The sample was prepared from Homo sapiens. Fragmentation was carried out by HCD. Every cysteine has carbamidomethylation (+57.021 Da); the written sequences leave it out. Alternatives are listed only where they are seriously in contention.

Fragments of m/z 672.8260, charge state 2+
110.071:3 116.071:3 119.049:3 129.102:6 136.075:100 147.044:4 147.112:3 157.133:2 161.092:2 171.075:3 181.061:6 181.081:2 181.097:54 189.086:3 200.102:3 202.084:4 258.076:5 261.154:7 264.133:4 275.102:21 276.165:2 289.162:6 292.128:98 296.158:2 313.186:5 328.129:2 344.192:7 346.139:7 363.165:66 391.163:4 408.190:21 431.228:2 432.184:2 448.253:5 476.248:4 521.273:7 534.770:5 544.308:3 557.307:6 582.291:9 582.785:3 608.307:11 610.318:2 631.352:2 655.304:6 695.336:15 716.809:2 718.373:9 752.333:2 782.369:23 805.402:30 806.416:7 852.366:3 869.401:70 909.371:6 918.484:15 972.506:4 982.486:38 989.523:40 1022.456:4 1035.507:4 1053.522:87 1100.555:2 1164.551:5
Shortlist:
#1 YQALSSSSIM[Oxidation]NK | high
Mods: oxidation on M10; Elemental formula: C56H93N15O21S; Calculated mass: 1343.6391 Da; Cleavages seen: 10 of 11; Precursor neutral mass: 1343.637 Da
Peak identities:
  147.112 y1
  261.154 y2
  408.190 y3
  521.273 y4
  608.307 y5
  695.336 y6
  782.369 y7
  869.401 y8
  982.486 y9
  1053.522 y10
  292.128 b2
  363.165 b3
  476.248 b4
  129.102 y1-H2O
  344.192 y3-CH4SO
  391.163 y3-NH3
  544.308 y5-CH4SO
  718.373 y7-CH4SO
  805.402 y8-CH4SO
  918.484 y9-CH4SO
  989.523 y10-CH4SO
  1035.507 y10-H2O
  1164.551 y11-NH3
  582.291 y11-H2O 2+
  582.785 y11-NH3 2+
  275.102 b2-NH3
  346.139 b3-NH3
  264.133 a2
  448.253 a4
  200.102 QA internal
  313.186 QAL internal
  136.075 imm. Y